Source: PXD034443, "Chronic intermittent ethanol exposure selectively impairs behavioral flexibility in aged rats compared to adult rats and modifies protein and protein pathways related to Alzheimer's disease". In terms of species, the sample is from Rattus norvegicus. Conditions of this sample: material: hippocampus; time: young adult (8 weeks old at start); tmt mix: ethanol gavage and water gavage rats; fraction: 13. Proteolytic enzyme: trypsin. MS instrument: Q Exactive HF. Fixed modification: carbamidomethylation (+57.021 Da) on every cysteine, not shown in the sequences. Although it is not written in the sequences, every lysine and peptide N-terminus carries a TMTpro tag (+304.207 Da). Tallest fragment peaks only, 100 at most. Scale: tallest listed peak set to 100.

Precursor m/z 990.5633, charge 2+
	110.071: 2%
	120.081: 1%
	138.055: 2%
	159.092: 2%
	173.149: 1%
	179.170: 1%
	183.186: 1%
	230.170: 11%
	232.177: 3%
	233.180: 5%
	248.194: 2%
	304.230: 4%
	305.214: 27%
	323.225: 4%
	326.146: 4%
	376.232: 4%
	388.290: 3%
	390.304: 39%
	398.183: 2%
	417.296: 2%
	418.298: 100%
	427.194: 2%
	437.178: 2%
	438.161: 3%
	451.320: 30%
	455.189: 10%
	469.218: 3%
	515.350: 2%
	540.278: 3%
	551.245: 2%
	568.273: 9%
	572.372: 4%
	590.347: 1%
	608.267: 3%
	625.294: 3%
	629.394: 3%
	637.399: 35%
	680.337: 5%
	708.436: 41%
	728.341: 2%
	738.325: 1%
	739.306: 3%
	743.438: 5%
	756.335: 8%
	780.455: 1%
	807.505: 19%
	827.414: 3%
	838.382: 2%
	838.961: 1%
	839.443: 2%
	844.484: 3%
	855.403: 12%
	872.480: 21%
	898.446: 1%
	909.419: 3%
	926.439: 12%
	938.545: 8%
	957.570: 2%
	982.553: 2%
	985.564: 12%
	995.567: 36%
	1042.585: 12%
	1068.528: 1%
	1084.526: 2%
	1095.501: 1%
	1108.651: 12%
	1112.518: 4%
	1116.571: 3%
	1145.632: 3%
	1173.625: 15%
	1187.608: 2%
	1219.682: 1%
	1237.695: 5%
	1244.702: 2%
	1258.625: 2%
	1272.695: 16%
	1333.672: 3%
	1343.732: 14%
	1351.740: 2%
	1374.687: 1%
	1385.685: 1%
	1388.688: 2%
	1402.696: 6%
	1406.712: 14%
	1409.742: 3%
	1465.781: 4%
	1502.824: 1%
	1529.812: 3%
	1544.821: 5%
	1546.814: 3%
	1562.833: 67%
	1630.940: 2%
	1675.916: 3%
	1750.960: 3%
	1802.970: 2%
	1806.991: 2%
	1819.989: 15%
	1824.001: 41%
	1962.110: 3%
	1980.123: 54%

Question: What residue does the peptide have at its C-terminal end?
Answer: Lysine [K].

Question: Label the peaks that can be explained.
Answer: 451.320 y1 +K; 637.399 y2 +W; 708.436 y3 +A; 807.505 y4 +V; 938.545 y5 +M; 995.567 y6 +G; 1108.651 y7 +I; 1237.695 y8 +E; 1351.740 y9 +N; 1465.781 y11 +GG; 1562.833 y12 +P; 418.298 b1 +L; 515.350 b2 +P; 572.372 b3 +G; 629.394 b4 +G; 743.438 b5 +N; 872.480 b6 +E; 985.564 b7 +I; 1042.585 b8 +G; 1173.625 b9 +M; 1272.695 b10 +V; 1343.732 b11 +A; 1529.812 b12 +W; 1219.682 y8-H2O; 1544.821 y12-H2O; 390.304 a1; 844.484 a6; 957.570 a7; 1145.632 a9; 1244.702 a10; 1980.123 precursor; 326.146 internal PGGN; 455.189 internal PGGNE; 568.273 internal PGGNEI; 159.092 imm. W; 305.214 whole tag

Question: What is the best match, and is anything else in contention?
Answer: LPGGNEIGMVAWK
ID confidence: confident, 99%
Other candidates: n/a

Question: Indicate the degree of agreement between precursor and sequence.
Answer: From the calculated m/z, 990.5653, an error of -2.0 ppm follows.

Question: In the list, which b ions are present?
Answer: b1, b2, b3, b4, b5, b6, b7, b8, b9, b10, b11 and b12.

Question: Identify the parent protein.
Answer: Acetyl-CoA carboxylase 1 (Acaca, P11497), residues 1650 to 1662.